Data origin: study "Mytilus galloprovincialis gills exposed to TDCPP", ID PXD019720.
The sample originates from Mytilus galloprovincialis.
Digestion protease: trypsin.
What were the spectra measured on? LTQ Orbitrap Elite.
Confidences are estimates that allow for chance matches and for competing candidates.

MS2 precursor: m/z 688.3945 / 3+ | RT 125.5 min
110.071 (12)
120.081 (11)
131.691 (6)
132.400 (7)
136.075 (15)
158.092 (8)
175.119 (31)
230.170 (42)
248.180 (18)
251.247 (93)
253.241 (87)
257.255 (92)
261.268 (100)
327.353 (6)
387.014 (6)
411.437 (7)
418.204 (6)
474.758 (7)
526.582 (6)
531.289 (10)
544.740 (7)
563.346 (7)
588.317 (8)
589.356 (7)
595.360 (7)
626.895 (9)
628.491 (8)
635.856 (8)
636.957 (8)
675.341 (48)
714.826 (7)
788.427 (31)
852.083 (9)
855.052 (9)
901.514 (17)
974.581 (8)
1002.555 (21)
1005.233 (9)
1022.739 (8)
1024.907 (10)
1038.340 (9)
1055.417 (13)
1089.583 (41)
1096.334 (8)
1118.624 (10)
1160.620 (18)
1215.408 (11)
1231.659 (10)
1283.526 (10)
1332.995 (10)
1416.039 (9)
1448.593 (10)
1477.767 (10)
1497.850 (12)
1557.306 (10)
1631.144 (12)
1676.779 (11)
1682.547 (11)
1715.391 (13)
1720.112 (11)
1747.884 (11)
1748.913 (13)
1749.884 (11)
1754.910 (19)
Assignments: 175.12 (y1 +R), 418.20 (y4 +GGE), 531.29 (y5 +L), 588.32 (y6 +G), 675.34 (y7 +S), 788.43 (y8 +I), 901.51 (y9 +L), 1002.56 (y10 +T), 1089.58 (y11 +S), 1160.62 (y12 +A), 1231.66 (y13 +A), 974.58 (b5), 158.09 (y1-NH3), 230.17 (cleaved tag)
Sequence: (tmt)-K(tmt)MNAASTLISGLGGER 99%
Share of listed intensity explained: 27%
Bond coverage: 11 of 15
Protein: Dynein heavy chain, axonemal (MGAL_10B002493, A0A8B6FN07)
Neutral mass: 2062.162 Da